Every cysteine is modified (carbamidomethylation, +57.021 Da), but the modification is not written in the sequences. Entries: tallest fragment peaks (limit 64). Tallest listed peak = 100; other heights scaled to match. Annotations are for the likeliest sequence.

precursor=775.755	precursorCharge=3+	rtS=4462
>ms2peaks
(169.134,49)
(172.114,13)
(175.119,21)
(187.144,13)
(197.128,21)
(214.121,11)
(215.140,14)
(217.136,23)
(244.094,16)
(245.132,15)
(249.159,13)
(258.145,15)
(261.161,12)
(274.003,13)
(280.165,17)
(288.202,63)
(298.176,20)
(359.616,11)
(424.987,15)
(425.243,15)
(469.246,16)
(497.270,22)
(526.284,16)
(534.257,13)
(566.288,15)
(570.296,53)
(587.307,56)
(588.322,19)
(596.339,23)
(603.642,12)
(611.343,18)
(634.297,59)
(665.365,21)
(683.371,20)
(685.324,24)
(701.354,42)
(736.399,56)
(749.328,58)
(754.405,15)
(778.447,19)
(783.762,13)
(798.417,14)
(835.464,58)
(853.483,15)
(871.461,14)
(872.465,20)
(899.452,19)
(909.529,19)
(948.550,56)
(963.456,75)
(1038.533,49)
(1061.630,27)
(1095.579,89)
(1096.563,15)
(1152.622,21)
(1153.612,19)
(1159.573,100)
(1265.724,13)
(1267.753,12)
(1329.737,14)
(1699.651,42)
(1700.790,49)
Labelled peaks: y1 +R (175.12) | y5 (634.30) | y6 +D (749.33) | y8 +TL (963.46) | y10 +PV (1159.57) | b3 +SGL (258.15) | b7 (570.30) | b8 +L (683.37) | b9 +A (754.41) | b10 +V (853.48) | y6-CH4SO (685.32) | y8-CH4SO (899.45) | y10-CH4SO (1095.58) | b8-H2O (665.37) | b9-H2O (736.40) | b10-H2O (835.46) | internal PVT-H2O (280.17) | internal PVT (298.18) | internal PAGSLA (497.27) | internal PVTLD (526.28)
Ranked matches:
#1 SGLPAGSLAVSILPVTLDTPM(ox)NR (confidence 90%)
Modifications: oxidation on M21
Molecular formula: C101H173N27O33S
Calculated monoisotopic mass: 2324.2410 Da
Explained intensity: 45%
Backbone bonds with an ion: 10 of 22
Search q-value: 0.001
Protein: Dihydropteridine reductase (Dhpr, Q9VSU6)
Location: 161-183
Order not shown by the fragments: S1-L3, P4-S7, S11-L13, P14-V15, T16-L17, T19-N22

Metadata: The sample material stems from Drosophila melanogaster. Sample details: material: flight muscle. Protein cleavage by trypsin. These are HCD spectra acquired on Q Exactive HF.